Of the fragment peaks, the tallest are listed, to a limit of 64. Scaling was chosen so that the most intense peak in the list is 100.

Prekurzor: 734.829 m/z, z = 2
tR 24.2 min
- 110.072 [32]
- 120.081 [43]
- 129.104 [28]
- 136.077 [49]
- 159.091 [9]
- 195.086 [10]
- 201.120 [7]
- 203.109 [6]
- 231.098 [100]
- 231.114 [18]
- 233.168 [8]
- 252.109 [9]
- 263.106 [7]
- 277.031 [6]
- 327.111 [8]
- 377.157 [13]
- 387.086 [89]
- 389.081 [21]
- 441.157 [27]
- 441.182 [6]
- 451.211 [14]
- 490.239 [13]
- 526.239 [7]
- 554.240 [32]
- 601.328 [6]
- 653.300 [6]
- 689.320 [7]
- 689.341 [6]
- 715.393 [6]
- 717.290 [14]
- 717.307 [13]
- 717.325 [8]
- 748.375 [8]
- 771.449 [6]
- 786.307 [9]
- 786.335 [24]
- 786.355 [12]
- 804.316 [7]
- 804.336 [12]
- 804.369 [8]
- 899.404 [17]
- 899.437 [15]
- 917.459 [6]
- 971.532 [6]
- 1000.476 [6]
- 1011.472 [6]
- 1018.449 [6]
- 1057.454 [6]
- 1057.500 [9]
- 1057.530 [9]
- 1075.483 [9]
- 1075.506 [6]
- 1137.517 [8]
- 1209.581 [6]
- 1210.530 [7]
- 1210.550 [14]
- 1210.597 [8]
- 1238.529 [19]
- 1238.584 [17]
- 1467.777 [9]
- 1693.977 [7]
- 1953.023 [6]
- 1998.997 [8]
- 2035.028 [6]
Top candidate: [+42.0106]-M[+15.9949]HNLYSITGYPD (prob. 95%)
Modifications: acetylation on the N-terminus and oxidation on M1
Formula: C65H93N15O22S
Bond coverage: 8 of 11
Organism: Homo sapiens
Order not shown by the fragments: M1-H2, I7-T8, P11-D12
Annotated peaks: immonium H (110.072); immonium Y (136.077); y(2) (231.098); b(2) (327.111); b(3)-CH4SO (377.157); b(3) (441.157); b(4)-CH4SO (490.239); b(4) (554.240); b(5) (717.307); b(6)-H2O (786.335); b(6) (804.336); b(7)-H2O (899.404); b(8) (1018.449); b(9) (1075.483); a(10) (1210.550); b(10) (1238.529)

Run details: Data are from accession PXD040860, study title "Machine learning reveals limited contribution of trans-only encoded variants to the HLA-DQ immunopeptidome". The sample analysed here came from Homo sapiens. Conditions of this sample: run type: fraction series; strain: IHW09090; material: HLA-homozygous B lymphoblastoid cells; medium: RPMI with 15% fetal bovine serum and sodium pyruvate; extract: HLA-DQ-bound peptides (SPVL3 antibody affinity eluate); fraction: RP-HPLC fraction 24. The samples were not digested with a protease. Run on TripleTOF 5600.